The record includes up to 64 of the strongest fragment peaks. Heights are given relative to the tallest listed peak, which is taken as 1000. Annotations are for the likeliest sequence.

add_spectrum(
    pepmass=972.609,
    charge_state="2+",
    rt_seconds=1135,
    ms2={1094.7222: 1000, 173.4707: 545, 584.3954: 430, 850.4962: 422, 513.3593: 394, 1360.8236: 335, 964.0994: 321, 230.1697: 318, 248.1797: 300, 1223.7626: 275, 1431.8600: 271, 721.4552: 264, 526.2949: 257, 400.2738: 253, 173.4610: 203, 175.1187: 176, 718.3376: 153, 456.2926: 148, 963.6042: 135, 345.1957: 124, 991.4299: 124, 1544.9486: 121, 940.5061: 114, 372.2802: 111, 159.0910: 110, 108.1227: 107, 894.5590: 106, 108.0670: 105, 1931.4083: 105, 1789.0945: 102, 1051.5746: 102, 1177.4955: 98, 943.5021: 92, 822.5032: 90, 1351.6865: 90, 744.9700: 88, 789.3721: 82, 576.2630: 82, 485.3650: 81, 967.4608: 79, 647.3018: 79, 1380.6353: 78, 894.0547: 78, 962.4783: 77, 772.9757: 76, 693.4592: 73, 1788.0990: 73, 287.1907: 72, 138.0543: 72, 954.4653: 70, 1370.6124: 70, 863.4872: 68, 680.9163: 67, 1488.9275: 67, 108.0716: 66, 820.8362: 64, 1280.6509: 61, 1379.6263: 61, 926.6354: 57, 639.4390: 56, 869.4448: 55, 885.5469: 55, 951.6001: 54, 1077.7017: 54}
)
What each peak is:
mz,ion
175.1187,y1
230.1697,whole tag
287.1907,b1
372.2802,a2
400.2738,b2
456.2926,y4
485.3650,a3
513.3593,b3
584.3954,b4
639.4390,internal-PALK(tmt)
680.9163,y10++
693.4592,a5
721.4552,b5
744.9700,b10++
772.9757,y12++
822.5032,a6
850.4962,b6
885.5469,b13++
926.6354,y6
963.6042,precursor-H2O++
964.0994,precursor-NH3++
1077.7017,y8-NH3
1094.7222,y8
1223.7626,y9
1360.8236,y10
1431.8600,y11
1488.9275,b10
1544.9486,y12
Peptide call: (tmt)-GLLAHEPALK(tmt)PALR
Conf.: very high
Theoretical neutral mass: 1943.2086 Da | Cleavages seen: 9 of 13 | Source protein: Small ribosomal subunit protein uS9m (CTHT_0067870, G0SGX1)

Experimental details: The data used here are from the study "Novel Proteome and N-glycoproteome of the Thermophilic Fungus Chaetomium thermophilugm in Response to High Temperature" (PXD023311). The biological material was derived from Thermochaetoides thermophila. Sample conditions: strain: CGMCC 3.17990; material: mycelium; medium: CCM medium; time: 3 days growth; temperature: 30, 50 and 55 °C mixed in one TMT set; fraction: 9. enzyme=trypsin. Precursors were fragmented using HCD; instrument: Q Exactive Plus.